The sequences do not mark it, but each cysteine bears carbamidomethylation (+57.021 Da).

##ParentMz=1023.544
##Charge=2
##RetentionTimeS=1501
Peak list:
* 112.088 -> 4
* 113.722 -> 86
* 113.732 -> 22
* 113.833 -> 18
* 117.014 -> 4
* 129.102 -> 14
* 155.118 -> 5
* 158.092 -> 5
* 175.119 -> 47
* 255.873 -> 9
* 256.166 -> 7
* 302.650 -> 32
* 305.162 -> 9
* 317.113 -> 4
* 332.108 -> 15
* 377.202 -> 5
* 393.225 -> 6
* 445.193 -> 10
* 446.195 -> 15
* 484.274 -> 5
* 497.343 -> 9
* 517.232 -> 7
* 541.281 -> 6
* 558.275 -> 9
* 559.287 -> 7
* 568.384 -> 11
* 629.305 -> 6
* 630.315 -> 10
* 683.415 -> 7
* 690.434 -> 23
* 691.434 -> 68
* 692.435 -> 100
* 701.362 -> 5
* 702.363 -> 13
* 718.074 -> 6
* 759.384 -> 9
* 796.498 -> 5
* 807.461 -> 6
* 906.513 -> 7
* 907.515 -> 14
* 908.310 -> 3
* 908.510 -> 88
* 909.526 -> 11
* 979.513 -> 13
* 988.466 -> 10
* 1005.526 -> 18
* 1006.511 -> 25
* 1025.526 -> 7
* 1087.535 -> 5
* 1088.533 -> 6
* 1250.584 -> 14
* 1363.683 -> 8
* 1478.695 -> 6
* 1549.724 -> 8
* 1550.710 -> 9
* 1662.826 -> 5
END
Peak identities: {"y1 +R": 175.12, "y5": 541.28, "y7 +AF": 759.38, "y9 +ND": 988.47, "y10 +V": 1087.54, "y11 +Y": 1250.58, "y12 +L": 1363.68, "y13 +D": 1478.70, "y14 +A": 1549.72, "y15 +L": 1662.83, "b5": 497.34, "b6 +A": 568.38, "b7 +D": 683.42, "b8 +L": 796.50, "y1-NH3": 158.09, "imm(R-NH3)": 112.09, "y10 isotope": 1088.53}
Best match: KLAALADLYVNDAFGTAHR [very strong]
Modified residues: none | Chemical formula: C92H144N26O27 | Cleavages seen: 10 of 18 | Protein: Phosphoglycerate kinase (LOC100831948, I1HI25) | Location: 210-228 | Species: Brachypodium distachyon | Order taken from the database: K1-A4, N11-D12, A13-F14, G15-H18

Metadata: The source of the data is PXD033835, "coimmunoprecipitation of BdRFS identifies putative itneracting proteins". The sample is from Brachypodium distachyon. Digested with trypsin. For these measurements the instrument was Q Exactive HF and fragmentation was done by HCD.